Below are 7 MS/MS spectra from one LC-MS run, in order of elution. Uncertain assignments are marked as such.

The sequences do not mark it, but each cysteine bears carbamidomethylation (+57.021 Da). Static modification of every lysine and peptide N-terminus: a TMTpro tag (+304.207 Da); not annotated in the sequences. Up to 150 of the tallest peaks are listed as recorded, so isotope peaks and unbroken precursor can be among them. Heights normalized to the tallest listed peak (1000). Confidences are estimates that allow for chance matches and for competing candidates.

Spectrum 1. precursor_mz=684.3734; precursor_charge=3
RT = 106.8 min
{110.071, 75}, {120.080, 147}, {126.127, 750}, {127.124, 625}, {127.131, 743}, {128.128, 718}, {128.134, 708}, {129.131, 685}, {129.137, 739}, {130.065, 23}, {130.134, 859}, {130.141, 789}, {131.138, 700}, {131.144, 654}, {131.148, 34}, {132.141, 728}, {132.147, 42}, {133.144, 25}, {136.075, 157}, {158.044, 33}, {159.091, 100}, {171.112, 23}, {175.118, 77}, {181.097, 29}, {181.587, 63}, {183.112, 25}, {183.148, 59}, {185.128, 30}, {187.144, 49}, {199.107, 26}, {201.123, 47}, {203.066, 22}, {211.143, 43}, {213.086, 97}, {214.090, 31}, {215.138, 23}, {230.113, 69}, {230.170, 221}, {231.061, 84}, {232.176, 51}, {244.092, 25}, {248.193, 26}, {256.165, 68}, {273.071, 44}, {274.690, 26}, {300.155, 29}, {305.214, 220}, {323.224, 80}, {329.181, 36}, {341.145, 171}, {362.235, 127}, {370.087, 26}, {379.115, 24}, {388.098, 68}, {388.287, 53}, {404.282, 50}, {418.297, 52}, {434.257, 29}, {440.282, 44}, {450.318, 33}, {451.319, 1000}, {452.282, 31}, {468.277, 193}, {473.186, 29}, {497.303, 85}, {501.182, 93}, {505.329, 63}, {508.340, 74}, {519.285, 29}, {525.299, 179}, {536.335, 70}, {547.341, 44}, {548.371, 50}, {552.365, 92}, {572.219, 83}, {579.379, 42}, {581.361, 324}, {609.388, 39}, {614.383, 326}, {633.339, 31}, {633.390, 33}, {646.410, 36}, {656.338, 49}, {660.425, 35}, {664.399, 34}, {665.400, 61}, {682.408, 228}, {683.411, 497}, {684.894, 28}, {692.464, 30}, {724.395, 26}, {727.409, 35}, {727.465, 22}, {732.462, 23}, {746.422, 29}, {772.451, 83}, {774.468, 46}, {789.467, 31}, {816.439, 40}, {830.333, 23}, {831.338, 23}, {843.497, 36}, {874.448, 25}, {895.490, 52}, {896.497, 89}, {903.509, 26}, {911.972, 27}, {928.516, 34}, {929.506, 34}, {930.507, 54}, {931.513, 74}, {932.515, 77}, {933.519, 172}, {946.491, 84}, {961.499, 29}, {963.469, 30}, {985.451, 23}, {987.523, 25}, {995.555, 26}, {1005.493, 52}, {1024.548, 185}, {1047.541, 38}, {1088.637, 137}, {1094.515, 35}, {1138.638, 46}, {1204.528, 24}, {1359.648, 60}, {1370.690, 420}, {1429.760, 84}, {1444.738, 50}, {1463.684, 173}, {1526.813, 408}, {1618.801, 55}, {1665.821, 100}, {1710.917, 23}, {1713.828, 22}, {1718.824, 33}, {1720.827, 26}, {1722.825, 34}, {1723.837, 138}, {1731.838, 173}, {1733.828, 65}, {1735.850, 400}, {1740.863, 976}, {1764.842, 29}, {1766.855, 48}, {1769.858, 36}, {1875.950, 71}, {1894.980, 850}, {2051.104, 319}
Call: not identified
Precursor neutral mass: 2050.098 Da

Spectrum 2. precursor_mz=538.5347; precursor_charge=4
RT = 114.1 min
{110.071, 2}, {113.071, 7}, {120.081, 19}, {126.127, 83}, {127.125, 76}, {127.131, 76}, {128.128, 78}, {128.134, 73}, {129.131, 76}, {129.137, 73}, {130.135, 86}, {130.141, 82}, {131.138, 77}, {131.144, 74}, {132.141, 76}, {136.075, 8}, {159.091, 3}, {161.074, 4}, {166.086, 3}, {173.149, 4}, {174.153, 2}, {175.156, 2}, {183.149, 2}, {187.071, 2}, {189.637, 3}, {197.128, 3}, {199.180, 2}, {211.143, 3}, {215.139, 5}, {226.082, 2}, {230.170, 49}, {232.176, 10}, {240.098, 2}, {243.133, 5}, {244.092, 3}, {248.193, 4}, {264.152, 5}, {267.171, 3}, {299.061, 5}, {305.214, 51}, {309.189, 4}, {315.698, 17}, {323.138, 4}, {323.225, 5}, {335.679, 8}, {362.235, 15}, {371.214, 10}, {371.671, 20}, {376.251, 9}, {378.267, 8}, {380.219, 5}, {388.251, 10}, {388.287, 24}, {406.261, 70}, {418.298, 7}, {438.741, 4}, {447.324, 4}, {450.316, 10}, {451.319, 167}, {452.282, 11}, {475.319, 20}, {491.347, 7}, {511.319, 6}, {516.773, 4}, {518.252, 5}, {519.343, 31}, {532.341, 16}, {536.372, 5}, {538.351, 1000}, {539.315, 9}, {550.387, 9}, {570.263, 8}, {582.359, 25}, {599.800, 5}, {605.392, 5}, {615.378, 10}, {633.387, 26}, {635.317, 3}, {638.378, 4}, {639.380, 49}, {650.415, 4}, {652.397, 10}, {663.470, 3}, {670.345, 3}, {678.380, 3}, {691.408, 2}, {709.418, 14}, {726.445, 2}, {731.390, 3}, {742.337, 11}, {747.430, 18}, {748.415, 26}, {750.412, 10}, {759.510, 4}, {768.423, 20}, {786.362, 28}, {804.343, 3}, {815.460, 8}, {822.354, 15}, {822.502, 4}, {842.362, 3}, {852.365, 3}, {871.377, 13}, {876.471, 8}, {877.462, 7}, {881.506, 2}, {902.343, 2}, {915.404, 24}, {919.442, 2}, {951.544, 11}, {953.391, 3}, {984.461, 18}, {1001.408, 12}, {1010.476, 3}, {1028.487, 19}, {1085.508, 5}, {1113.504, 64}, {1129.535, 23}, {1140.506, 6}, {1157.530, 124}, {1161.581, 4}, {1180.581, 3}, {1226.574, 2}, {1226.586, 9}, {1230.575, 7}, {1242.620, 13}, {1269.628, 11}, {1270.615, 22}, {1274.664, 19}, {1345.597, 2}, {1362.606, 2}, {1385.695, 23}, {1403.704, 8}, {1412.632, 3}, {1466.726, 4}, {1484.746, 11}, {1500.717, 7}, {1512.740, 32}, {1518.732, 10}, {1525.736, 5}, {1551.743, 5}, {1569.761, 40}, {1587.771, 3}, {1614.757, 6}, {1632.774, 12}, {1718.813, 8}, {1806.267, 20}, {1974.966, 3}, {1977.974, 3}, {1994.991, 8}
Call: TLNDELEIIEGMK and a calcium ion in place of two protons (+37.947 Da), position not fixed by the fragments (confidence 0.90)
Precursor neutral mass: 2150.110 Da
Explained peaks: 126.13 (reporter) | 127.13 (reporter) | 127.13 (reporter) | 128.13 (reporter) | 128.13 (reporter) | 129.13 (reporter) | 129.14 (reporter) | 130.14 (reporter) | 130.14 (reporter) | 131.14 (reporter) | 131.14 (reporter) | 132.14 (reporter) | 187.07 (internal-EG) | 215.14 (internal-EL-CO) | 243.13 (internal-EL) | 305.21 (cleaved tag) | 378.27 (a1) | 406.26 (b1) | 451.32 (y1) | 491.35 (a2) | 519.34 (b2) | 582.36 (y2) | 605.39 (a3) | 615.38 (b3-H2O) | 633.39 (b3) | 639.38 (y3) | 731.39 (b4-NH3) | 748.42 (b4) | 750.41 (y4-H2O) | 768.42 (y4) | 877.46 (b5) | 881.51 (y5) | 1129.54 (a7) | 1140.51 (b7-NH3) | 1157.53 (b7) | 1161.58 (y7) | 1242.62 (a8) | 1270.62 (b8) | 1274.66 (y8) | 1385.70 (y9-H2O) | 1403.70 (y9) | 1484.75 (a10) | 1500.72 (y10-H2O) | 1512.74 (b10) | 1518.73 (y10) | 1551.74 (b11-H2O) | 1569.76 (b11) | 1614.76 (y11-H2O) | 1632.77 (y11)

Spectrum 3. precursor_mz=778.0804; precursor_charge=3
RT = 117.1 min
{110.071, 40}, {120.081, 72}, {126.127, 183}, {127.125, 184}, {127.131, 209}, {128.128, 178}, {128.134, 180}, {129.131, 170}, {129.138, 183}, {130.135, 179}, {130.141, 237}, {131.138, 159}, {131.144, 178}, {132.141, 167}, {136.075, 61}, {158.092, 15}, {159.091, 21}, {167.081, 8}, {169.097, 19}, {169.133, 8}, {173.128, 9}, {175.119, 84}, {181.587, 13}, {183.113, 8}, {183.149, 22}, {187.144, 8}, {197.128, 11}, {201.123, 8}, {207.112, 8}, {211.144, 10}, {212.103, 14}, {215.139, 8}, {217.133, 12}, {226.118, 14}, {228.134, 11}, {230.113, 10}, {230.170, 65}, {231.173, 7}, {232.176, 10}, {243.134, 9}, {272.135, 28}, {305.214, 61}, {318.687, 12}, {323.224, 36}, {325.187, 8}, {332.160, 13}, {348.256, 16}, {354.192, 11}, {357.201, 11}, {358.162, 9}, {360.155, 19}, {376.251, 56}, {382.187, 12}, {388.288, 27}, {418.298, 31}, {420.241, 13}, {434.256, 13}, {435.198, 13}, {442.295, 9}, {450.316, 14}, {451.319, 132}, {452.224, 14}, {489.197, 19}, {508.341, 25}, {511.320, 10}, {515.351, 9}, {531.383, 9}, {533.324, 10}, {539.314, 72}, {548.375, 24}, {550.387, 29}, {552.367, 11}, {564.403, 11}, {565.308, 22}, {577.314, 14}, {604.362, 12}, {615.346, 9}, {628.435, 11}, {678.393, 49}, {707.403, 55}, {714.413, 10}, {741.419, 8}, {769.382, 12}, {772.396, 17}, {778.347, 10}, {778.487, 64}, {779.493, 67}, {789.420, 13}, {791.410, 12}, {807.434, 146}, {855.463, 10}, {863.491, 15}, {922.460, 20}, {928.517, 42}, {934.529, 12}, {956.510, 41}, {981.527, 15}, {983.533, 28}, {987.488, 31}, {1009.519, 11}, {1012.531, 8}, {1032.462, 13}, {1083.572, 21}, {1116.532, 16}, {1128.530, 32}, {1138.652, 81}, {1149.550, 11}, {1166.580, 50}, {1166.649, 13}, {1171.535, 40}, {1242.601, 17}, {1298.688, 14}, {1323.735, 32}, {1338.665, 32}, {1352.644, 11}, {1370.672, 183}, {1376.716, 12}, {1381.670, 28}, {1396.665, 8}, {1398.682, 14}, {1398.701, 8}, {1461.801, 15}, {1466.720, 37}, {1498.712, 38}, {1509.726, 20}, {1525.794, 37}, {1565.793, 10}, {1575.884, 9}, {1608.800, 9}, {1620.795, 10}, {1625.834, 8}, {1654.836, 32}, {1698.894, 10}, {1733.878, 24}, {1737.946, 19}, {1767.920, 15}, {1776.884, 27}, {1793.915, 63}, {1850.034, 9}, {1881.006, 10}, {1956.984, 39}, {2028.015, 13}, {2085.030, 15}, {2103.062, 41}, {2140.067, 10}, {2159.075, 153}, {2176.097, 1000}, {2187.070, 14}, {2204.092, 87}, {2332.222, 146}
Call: unassigned
Precursor neutral mass: 2331.219 Da

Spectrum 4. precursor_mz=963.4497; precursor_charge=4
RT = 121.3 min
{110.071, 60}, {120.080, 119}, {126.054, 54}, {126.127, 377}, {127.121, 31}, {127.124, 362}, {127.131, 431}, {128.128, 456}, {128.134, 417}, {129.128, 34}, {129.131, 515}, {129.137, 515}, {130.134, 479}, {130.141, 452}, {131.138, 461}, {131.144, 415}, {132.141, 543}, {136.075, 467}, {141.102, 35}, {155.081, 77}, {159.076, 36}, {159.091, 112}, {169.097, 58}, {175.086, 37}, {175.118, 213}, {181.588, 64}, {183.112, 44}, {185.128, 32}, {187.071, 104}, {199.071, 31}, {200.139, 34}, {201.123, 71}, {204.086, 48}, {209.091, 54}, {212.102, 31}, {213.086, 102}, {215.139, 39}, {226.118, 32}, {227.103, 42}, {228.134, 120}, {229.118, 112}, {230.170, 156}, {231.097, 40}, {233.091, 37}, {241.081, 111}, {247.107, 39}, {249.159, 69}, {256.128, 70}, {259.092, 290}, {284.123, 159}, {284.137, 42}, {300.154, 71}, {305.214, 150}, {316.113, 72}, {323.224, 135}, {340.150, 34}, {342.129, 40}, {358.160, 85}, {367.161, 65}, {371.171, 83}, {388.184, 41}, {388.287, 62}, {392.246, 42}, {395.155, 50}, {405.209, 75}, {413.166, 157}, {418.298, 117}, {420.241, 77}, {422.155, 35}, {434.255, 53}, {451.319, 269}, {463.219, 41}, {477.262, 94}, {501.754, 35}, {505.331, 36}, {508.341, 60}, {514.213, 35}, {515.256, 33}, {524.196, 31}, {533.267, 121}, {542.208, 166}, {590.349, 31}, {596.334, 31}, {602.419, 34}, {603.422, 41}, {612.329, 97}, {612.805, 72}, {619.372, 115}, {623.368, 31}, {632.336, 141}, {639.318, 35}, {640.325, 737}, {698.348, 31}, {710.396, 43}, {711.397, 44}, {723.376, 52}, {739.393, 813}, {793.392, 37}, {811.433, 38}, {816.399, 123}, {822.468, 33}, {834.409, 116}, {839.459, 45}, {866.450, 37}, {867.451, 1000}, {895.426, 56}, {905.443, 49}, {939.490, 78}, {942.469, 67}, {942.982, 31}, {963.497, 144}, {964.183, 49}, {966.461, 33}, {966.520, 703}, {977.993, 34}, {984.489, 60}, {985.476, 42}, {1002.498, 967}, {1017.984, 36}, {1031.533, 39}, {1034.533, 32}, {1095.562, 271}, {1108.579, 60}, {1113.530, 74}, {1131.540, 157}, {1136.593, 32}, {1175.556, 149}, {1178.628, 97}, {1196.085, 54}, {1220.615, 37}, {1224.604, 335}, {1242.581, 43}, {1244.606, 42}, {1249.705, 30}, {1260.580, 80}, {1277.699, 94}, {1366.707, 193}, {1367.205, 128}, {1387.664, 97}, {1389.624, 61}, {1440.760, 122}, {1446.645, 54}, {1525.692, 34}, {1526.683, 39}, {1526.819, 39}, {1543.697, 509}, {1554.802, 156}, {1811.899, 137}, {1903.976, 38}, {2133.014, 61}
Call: DGYVQVEEYIADLYSEEPGEEEPAW[+15.9949]VQTER (confidence 0.90)
Formula: C164[13C]7H249N37[15N]2O62
Matched intensity: 77%
Precursor neutral mass: 3849.770 Da
Stretches of unproven order: I10-E17, T28-E29
Explained peaks: 126.13 (reporter) | 127.12 (reporter) | 127.12 (reporter) | 127.13 (reporter) | 128.13 (reporter) | 128.13 (reporter) | 129.13 (reporter) | 129.13 (reporter) | 129.14 (reporter) | 130.13 (reporter) | 130.14 (reporter) | 131.14 (reporter) | 131.14 (reporter) | 132.14 (reporter) | 136.08 (imm(Y)) | 141.10 (internal-PA-CO) | 155.08 (internal-PG) | 159.08 (internal-AD-CO) | 159.09 (imm(W)) | 169.10 (internal-PA) | 175.12 (y1) | 185.13 (internal-IA) | 187.07 (internal-AD) | 200.14 (internal-VQ-CO) | 201.12 (internal-VE-CO) | 209.09 (internal-EP-H2O) | 213.09 (internal-TE-H2O) | 227.10 (internal-EP) | 228.13 (internal-VQ) | 229.12 (internal-VE) | 231.10 (internal-TE) | 241.08 (internal-EE-H2O) | 259.09 (internal-EE) | 284.12 (internal-EPG) | 300.15 (internal-IAD) | 305.21 (cleaved tag) | 316.11 (internal-GEE) | 340.15 (internal-VEE-H2O) | 358.16 (internal-VEE) | 371.17 (internal-PAW[+15.9949]) | 388.18 (y3-NH3) | 392.25 (a1) | 405.21 (y3) | 413.17 (internal-EEPG) | 420.24 (b1) | 422.16 (internal-EEY) | 463.22 (internal-YIAD) | 477.26 (b2) | 501.75 (y8(2+)) | 515.26 (y4-H2O) | 533.27 (y4) | 542.21 (internal-PGEEE) | 612.33 (a3) | 632.34 (y5) | 640.33 (b3) | 711.40 (a4) | 739.39 (b4) | 816.40 (y6-H2O) | 834.41 (y6) | 839.46 (a5) | 867.45 (b5) | 905.44 (y7) | 966.52 (b6) | 984.49 (y8-H2O) | 985.48 (y8-NH3) | 1002.50 (y8) | 1095.56 (b7) | 1113.53 (y9-H2O) | 1131.54 (y9) | 1224.60 (b8) | 1242.58 (y10-H2O) | 1260.58 (y10) | 1387.66 (b9) | 1389.62 (y11) | 1446.65 (y12) | 1525.69 (y13-H2O) | 1526.68 (y13-NH3) | 1543.70 (y13)

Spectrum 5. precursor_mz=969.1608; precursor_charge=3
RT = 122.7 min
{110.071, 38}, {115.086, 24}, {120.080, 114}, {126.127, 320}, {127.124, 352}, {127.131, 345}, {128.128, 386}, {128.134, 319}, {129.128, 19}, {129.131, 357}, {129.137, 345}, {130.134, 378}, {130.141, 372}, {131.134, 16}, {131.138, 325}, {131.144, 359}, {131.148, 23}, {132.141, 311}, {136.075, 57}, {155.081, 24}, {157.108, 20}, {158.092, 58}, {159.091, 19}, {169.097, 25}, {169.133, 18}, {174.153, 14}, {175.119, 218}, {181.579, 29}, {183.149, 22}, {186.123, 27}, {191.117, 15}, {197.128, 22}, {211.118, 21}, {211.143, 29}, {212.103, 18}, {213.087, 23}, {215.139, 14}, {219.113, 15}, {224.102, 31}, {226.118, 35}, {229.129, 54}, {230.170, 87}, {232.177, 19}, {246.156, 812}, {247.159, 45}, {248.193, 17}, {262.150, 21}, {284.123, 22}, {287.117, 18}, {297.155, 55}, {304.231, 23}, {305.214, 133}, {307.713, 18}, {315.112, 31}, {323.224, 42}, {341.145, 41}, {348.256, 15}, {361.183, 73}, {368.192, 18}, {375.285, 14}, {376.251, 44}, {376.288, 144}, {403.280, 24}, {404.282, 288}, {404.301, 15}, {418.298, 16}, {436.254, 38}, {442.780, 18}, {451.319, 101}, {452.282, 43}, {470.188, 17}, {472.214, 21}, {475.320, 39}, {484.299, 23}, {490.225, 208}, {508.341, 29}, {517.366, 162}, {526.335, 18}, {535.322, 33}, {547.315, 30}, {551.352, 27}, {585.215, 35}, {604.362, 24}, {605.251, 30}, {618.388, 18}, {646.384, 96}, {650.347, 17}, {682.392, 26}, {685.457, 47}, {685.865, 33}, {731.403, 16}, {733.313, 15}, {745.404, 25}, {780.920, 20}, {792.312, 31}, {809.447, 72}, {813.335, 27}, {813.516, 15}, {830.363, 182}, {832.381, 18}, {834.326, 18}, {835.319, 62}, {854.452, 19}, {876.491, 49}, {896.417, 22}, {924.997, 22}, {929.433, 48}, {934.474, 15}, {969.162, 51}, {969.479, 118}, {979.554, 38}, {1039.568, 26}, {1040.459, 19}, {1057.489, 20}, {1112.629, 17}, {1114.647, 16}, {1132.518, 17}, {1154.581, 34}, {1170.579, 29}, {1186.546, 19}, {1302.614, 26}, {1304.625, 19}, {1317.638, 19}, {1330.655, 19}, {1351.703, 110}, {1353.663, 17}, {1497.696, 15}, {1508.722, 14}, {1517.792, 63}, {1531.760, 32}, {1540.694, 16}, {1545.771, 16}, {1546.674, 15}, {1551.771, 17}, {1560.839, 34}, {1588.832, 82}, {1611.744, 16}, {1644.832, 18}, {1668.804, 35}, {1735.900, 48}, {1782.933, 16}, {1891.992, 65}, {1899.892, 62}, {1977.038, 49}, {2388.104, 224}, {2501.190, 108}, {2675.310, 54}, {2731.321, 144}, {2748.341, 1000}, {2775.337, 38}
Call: VLPAQATEYAFAFIQVPQDEDAR and a sodium ion in place of a proton (+21.982 Da), position not fixed by the fragments (confidence 0.90)
Precursor neutral mass: 2904.461 Da
Explained peaks: 120.08 (imm(F)) | 126.13 (reporter) | 127.12 (reporter) | 127.13 (reporter) | 128.13 (reporter) | 128.13 (reporter) | 129.13 (reporter) | 129.13 (reporter) | 129.14 (reporter) | 130.13 (reporter) | 130.14 (reporter) | 131.13 (reporter) | 131.14 (reporter) | 131.14 (reporter) | 131.15 (reporter) | 132.14 (reporter) | 136.08 (imm(Y)) | 157.11 (y1-H2O) | 158.09 (y1-NH3) | 169.10 (internal-PA) | 169.13 (internal-VP-CO) | 175.12 (y1) | 183.15 (internal-LP-CO) | 191.12 (internal-AF-CO) | 197.13 (internal-VP) | 211.14 (internal-LP) | 219.11 (internal-AF) | 226.12 (internal-PQ) | 229.13 (y2-NH3) | 246.16 (y2) | 247.16 (y2 iso1) | 297.16 (internal-PAQ) | 305.21 (cleaved tag) | 341.15 (internal-PQD) | 361.18 (y3) | 368.19 (internal-PAQA) | 376.29 (a1) | 404.28 (b1) | 470.19 (internal-PQDE) | 472.21 (y4-H2O) | 490.23 (y4) | 517.37 (b2) | 585.22 (internal-PQDED) | 605.25 (y5) | 685.46 (b4) | 733.31 (y6) | 813.34 (y7-NH3) | 813.52 (b5) | 830.36 (y7) | 929.43 (y8) | 969.16 (prec(3+)) | 1040.46 (y9-NH3) | 1057.49 (y9) | 1170.58 (y10) | 1186.55 (y21-NH3(2+)) | 1317.64 (y11) | 1517.79 (b11) | 1560.84 (a12) | 1588.83 (b12) | 1735.90 (b13) | 1977.04 (b15)

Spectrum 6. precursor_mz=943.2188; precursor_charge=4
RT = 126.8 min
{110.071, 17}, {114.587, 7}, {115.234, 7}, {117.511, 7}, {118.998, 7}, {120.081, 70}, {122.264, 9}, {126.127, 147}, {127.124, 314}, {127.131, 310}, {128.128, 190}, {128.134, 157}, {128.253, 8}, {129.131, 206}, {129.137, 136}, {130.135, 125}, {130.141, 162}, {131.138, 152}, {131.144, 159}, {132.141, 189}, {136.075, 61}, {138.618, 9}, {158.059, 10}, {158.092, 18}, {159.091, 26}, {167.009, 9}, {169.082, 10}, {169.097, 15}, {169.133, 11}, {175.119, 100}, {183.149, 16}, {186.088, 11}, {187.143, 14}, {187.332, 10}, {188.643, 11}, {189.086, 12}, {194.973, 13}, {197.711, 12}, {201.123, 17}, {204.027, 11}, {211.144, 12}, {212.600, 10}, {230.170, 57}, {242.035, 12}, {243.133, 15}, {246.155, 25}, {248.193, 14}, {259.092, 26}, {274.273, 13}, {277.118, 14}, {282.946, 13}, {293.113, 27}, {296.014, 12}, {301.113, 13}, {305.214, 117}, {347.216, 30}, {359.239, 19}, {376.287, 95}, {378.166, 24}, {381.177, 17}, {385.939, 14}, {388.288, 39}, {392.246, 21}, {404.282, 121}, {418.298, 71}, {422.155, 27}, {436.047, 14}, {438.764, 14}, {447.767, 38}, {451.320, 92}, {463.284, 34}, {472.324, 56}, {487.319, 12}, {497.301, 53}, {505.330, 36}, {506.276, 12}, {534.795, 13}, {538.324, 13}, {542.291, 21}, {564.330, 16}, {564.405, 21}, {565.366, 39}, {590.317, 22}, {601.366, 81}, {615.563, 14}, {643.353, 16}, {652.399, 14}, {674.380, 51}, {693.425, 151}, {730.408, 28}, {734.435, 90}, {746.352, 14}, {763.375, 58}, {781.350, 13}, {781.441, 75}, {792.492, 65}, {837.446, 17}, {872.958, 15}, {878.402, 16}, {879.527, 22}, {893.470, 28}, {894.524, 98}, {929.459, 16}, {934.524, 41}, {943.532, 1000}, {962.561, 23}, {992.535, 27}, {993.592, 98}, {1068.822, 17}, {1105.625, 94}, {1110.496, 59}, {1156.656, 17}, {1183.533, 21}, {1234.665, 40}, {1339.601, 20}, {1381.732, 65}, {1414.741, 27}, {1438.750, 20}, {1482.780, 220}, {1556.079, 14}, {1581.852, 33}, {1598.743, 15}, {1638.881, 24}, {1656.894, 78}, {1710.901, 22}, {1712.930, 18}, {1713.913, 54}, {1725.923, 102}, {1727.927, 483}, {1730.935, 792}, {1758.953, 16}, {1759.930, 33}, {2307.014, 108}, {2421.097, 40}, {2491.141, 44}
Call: LFQVSTLDAALSGNLSGVEGFTTQEDQEMLSR, carrying a sodium ion in place of a proton (+21.982 Da) at an undetermined site (confidence 0.40); else something unlisted (confidence 0.60)
Precursor neutral mass: 3768.846 Da
Explained peaks: 120.08 (imm(F)) | 126.13 (reporter) | 127.12 (reporter) | 127.13 (reporter) | 128.13 (reporter) | 128.13 (reporter) | 129.13 (reporter) | 129.14 (reporter) | 130.14 (reporter) | 130.14 (reporter) | 131.14 (reporter) | 131.14 (reporter) | 132.14 (reporter) | 158.09 (y1-NH3) | 175.12 (y1) | 305.21 (cleaved tag) | 418.30 (b1) | 506.28 (y4) | 565.37 (b2) | 693.43 (b3) | 746.35 (y6-NH3) | 763.38 (y6) | 792.49 (b4) | 878.40 (y7) | 879.53 (b5) | 962.56 (b6-H2O) | 1110.50 (y20(2+)) | 2307.01 (y21) | 2491.14 (y23)

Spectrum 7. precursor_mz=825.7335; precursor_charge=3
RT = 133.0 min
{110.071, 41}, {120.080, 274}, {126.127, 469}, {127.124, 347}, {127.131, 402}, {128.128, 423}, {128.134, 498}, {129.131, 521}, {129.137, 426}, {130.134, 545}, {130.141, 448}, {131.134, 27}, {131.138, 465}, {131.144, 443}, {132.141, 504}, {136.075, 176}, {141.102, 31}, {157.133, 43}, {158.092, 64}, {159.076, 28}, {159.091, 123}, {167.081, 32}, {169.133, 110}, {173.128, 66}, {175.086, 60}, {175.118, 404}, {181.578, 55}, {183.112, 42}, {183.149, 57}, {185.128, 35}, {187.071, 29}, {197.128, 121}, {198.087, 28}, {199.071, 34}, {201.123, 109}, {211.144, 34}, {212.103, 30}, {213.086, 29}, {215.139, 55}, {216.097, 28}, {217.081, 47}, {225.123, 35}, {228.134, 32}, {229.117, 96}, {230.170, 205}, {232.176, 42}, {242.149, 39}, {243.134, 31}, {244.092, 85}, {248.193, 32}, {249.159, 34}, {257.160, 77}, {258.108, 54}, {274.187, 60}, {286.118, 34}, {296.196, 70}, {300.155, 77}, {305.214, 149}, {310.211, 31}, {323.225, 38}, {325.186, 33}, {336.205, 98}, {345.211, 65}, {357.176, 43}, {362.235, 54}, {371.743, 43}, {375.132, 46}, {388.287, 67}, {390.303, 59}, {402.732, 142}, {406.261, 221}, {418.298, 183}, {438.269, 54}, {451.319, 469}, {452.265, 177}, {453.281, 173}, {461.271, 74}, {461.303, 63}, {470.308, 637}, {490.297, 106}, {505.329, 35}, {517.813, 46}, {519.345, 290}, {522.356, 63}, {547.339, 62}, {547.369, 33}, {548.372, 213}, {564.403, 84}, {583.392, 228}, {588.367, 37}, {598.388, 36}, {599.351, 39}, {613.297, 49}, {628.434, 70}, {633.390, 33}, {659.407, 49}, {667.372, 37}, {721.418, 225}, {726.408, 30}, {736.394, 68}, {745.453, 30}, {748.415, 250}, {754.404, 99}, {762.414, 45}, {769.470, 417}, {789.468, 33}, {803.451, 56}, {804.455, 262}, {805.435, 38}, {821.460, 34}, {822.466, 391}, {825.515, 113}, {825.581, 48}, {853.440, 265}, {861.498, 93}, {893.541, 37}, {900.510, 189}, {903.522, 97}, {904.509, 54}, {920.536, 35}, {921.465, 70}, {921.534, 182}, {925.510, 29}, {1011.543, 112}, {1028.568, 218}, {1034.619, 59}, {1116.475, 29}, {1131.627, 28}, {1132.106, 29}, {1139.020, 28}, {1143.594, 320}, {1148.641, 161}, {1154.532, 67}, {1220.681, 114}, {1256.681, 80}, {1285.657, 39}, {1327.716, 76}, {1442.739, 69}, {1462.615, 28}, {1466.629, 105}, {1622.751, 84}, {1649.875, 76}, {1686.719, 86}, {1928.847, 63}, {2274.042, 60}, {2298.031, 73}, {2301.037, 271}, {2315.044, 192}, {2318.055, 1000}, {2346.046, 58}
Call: IEIESFFEGEDFSETLTR with a sodium ion in place of a proton (+21.982 Da); the site is not settled (confidence 0.40); else something unlisted (confidence 0.60)
Precursor neutral mass: 2474.179 Da
Explained peaks: 120.08 (imm(F)) | 126.13 (reporter) | 127.12 (reporter) | 127.13 (reporter) | 128.13 (reporter) | 128.13 (reporter) | 129.13 (reporter) | 129.14 (reporter) | 130.13 (reporter) | 130.14 (reporter) | 131.13 (reporter) | 131.14 (reporter) | 131.14 (reporter) | 132.14 (reporter) | 158.09 (y1-NH3) | 175.12 (y1) | 305.21 (cleaved tag) | 390.30 (a1) | 418.30 (b1) | 490.30 (y4) | 519.35 (a2) | 547.34 (b2) | 789.47 (b4) | 853.44 (y7) | 1154.53 (y10) | 1622.75 (b11) | 1686.72 (y14) | 1928.85 (y16)

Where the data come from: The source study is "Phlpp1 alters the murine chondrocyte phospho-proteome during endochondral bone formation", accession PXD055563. In terms of species, the sample is from Mus musculus. Sample conditions: material: chondrocytes; extract: total protein (unenriched); fraction: 09. Protease for the digest: trypsin. Spectrometer: Orbitrap Fusion Lumos.